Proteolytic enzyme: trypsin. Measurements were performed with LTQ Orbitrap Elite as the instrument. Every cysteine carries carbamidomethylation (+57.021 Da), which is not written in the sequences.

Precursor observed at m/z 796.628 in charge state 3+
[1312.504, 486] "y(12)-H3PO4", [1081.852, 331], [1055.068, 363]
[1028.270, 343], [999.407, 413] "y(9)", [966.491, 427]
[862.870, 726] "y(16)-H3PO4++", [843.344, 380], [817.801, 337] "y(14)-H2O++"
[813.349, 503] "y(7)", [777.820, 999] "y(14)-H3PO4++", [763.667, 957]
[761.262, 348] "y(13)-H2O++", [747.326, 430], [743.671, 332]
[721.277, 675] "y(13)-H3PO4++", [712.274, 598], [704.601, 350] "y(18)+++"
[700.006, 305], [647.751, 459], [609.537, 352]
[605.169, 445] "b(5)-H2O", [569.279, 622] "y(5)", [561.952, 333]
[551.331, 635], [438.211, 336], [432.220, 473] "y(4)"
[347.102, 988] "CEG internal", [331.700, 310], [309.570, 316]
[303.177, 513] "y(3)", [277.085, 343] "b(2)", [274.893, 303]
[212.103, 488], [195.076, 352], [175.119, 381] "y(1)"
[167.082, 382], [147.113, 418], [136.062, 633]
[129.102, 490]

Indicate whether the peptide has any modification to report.
Yes, specifically oxidation on M2 and phosphorylation on S10.

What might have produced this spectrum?
EM[+15.9949]CEGLLEES[+79.9663]DGEDEHEAGR
Probability: 0.99